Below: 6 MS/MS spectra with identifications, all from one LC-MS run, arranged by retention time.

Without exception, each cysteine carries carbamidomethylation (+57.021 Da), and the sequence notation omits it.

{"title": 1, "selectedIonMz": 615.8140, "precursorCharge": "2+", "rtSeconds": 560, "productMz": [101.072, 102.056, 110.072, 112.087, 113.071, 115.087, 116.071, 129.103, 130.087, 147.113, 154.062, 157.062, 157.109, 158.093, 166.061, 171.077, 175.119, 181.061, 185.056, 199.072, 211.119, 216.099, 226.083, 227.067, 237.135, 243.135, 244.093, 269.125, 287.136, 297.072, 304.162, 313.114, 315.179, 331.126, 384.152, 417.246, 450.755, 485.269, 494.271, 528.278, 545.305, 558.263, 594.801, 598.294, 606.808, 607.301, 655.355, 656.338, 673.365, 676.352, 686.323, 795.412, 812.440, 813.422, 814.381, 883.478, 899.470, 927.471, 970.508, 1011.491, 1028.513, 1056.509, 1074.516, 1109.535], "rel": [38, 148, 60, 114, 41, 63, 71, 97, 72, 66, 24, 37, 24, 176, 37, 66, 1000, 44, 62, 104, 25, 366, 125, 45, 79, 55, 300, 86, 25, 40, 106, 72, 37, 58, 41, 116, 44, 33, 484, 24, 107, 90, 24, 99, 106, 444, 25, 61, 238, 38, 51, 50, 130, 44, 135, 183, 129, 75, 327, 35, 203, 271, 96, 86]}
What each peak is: {"101.07": "Q immonium", "102.06": "E immonium", "112.09": "R-NH3 immonium", "157.11": "y_1-H2O", "158.09": "y_1-NH3", "175.12": "y_1", "216.10": "a_2", "226.08": "b_2-H2O", "227.07": "b_2-NH3", "243.14": "LE internal", "244.09": "b_2", "287.14": "y_2-NH3", "304.16": "y_2", "313.11": "b_3-H2O", "315.18": "SAR internal", "331.13": "b_3", "384.15": "b_4-H2O", "417.25": "y_3", "450.76": "y_7^2+", "485.27": "y_8-H2O^2+", "494.27": "y_8^2+", "528.28": "y_4-NH3", "545.31": "y_4", "558.26": "b_5", "606.81": "p-H2O^2+", "607.30": "p-NH3^2+", "655.36": "y_5-H2O", "656.34": "y_5-NH3", "673.37": "y_5", "686.32": "b_6", "812.44": "y_6-NH3", "814.38": "b_7", "883.48": "y_7-NH3", "899.47": "a_8", "927.47": "b_8", "970.51": "y_8-NH3", "1028.51": "a_9", "1056.51": "b_9"}
Sequence: NESARQQLER
Chance of being right: 0.99
Species: Mus musculus

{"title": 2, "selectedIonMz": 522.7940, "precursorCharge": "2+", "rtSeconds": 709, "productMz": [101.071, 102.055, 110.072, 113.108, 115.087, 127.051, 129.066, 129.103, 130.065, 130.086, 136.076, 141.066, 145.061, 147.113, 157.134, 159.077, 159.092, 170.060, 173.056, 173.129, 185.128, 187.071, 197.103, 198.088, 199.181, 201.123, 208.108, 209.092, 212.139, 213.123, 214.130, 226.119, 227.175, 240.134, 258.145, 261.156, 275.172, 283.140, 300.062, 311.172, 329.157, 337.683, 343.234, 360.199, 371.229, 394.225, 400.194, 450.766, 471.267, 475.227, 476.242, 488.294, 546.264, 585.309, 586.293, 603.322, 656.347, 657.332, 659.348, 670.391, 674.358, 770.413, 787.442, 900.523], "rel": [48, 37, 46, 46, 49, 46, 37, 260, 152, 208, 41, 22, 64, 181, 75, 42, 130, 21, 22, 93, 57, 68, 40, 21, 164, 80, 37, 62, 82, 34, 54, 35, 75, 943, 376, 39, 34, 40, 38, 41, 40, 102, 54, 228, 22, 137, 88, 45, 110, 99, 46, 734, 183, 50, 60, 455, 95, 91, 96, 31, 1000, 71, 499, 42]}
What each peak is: {"101.07": "Q immonium", "127.05": "b_2-H2O", "129.10": "y_1-H2O", "130.09": "y_1-NH3", "145.06": "b_2", "147.11": "y_1", "157.13": "LA-CO internal", "159.08": "AD-CO internal", "173.06": "DG internal", "173.13": "SL-CO internal", "185.13": "LA internal", "187.07": "AD internal", "199.18": "LL-CO internal", "201.12": "SL internal", "214.13": "GR internal", "227.18": "LL internal", "240.13": "b_3-H2O", "258.15": "b_3", "275.17": "y_2", "329.16": "DGR internal", "337.68": "y_6^2+", "343.23": "a_4", "371.23": "b_4", "394.23": "y_7^2+", "400.19": "ADGR internal", "450.77": "y_8^2+", "471.27": "y_4-NH3", "488.29": "y_4", "585.31": "y_5-H2O", "586.29": "y_5-NH3", "603.32": "y_5", "656.35": "y_6-H2O", "657.33": "y_6-NH3", "674.36": "y_6", "770.41": "b_8", "787.44": "y_7", "900.52": "y_8"}
Sequence: GSLLADGRQK
Chance of being right: 0.99
Species: Mus musculus

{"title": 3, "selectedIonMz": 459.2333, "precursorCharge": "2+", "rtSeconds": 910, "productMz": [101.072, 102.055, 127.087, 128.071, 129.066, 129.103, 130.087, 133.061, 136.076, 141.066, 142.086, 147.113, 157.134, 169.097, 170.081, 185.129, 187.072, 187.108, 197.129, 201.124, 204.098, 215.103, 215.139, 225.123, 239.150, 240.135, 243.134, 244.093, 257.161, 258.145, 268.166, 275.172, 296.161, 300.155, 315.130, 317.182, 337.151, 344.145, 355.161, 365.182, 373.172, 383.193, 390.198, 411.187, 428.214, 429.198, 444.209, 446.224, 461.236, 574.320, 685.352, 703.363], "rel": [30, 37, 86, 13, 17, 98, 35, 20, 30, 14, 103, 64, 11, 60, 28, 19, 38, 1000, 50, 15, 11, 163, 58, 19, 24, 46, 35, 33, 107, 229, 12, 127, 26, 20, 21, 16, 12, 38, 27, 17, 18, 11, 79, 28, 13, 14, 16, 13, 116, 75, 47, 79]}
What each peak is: {"101.07": "Q immonium", "102.06": "E immonium", "129.10": "y_1-H2O", "130.09": "y_1-NH3", "147.11": "y_1", "157.13": "LA-CO internal", "185.13": "LA internal", "187.07": "AD internal", "187.11": "a_2", "215.10": "b_2", "215.14": "EL-CO internal", "225.12": "EL-H2O internal", "243.13": "EL internal", "244.09": "DQ internal", "257.16": "y_2-H2O", "258.15": "y_2-NH3", "275.17": "y_2", "300.16": "LAD internal", "315.13": "ADQ internal", "344.15": "b_3", "373.17": "y_3-NH3", "390.20": "y_3", "428.21": "LADQ internal", "429.20": "ELAD internal", "444.21": "y_4-NH3", "461.24": "y_4", "574.32": "y_5", "685.35": "y_6-H2O", "703.36": "y_6"}
Sequence: DVELADQK
Chance of being right: 0.99
Species: Mus musculus

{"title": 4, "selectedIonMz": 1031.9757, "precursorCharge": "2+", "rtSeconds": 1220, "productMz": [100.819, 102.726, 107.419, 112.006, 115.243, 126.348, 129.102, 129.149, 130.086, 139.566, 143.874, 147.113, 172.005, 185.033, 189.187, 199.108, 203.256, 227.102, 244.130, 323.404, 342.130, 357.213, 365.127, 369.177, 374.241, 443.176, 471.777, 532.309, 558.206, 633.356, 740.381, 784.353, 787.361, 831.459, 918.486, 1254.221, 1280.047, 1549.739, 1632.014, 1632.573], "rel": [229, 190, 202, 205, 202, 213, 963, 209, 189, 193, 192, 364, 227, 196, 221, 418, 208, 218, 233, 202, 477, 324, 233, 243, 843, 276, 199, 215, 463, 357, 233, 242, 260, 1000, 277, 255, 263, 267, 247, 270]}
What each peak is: {"129.10": "y_1-H2O", "130.09": "y_1-NH3", "147.11": "y_1", "227.10": "b_2-NH3", "244.13": "b_2", "342.13": "DPE internal", "357.21": "y_3-NH3", "374.24": "y_3", "443.18": "PEDT internal", "532.31": "y_5", "558.21": "PEDTD internal", "633.36": "y_6", "831.46": "y_8", "918.49": "y_9"}
Sequence: KDPEDTDTENSPTTSANLK
Chance of being right: 0.90
Species: Mus musculus

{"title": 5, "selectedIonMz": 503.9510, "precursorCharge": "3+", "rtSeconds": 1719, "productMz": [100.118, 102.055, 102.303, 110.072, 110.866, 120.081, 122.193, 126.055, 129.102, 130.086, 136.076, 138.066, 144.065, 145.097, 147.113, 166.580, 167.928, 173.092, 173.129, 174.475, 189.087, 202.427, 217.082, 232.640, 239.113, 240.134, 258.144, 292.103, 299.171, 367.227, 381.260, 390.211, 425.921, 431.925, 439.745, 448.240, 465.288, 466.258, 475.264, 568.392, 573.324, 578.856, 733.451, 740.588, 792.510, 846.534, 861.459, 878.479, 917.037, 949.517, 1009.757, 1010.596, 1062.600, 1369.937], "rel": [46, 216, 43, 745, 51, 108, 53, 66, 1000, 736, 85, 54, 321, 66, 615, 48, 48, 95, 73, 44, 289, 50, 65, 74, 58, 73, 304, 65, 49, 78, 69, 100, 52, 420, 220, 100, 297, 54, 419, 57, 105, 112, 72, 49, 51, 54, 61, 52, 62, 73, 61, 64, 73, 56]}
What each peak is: {"102.06": "E immonium", "110.07": "H immonium", "129.10": "y_1-H2O", "130.09": "y_1-NH3", "145.10": "TA-CO internal", "147.11": "y_1", "173.09": "TA internal", "189.09": "a_2", "217.08": "b_2", "239.11": "TH internal", "258.14": "y_2-H2O", "390.21": "b_7^2+", "431.93": "y_12^3+", "439.75": "b_8^2+", "448.24": "y_4", "466.26": "b_9-H2O^2+", "475.26": "b_9^2+", "573.32": "b_11-H2O^2+", "578.86": "y_11^2+", "861.46": "b_8-NH3", "878.48": "b_8", "949.52": "b_9", "1062.60": "b_10"}
Sequence: DTHGLRVVAITAEK
Chance of being right: 0.99
Species: Mus musculus

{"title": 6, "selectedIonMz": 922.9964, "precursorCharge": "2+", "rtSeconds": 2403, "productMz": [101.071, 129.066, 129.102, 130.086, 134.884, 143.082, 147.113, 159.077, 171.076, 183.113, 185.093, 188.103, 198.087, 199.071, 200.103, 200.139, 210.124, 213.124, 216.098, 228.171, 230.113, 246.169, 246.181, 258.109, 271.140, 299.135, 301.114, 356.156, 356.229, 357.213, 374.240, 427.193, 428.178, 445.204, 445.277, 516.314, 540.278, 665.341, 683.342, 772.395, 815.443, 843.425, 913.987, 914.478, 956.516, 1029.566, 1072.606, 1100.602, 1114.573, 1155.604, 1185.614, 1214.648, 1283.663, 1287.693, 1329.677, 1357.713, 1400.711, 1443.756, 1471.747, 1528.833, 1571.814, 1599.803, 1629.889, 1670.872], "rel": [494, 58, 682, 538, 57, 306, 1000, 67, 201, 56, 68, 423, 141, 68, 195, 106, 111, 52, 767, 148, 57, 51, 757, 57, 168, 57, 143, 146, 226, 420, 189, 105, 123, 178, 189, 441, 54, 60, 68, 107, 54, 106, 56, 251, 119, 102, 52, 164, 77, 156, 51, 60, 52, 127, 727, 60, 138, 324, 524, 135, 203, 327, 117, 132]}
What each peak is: {"101.07": "Q immonium", "129.07": "GA internal", "129.10": "y_1-H2O", "130.09": "y_1-NH3", "143.08": "AA internal", "147.11": "y_1", "159.08": "TG internal", "188.10": "a_2", "198.09": "b_2-H2O", "199.07": "b_2-NH3", "200.10": "AQ internal", "216.10": "b_2", "228.17": "y_2-H2O", "230.11": "TGA internal", "246.18": "y_2", "258.11": "DAA internal", "271.14": "AAQ internal", "299.14": "b_3-H2O", "301.11": "AND internal", "356.16": "b_4-H2O", "356.23": "y_3-H2O", "357.21": "y_3-NH3", "374.24": "y_3", "427.19": "b_5-H2O", "428.18": "b_5-NH3", "445.20": "b_5", "445.28": "y_4", "516.31": "y_5", "540.28": "b_6-H2O", "665.34": "b_13^2+", "815.44": "y_16^2+", "913.99": "p-H2O^2+", "914.48": "p-NH3^2+", "1029.57": "b_10", "1072.61": "a_11", "1100.60": "b_11", "1214.65": "b_12", "1287.69": "y_12", "1329.68": "b_13", "1400.71": "b_14", "1443.76": "a_15", "1471.75": "b_15", "1528.83": "y_15", "1571.81": "a_16", "1599.80": "b_16", "1629.89": "y_16"}
Sequence: NTTGALTTRLANDAAQVK
Chance of being right: 0.99
Species: Mus musculus

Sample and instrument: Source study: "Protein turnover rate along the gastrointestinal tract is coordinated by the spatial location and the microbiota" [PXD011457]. In terms of species, the sample is from Mus musculus. Sample conditions: treatment: germ-free. Peptides were produced with trypsin as the protease. Fragmented using HCD.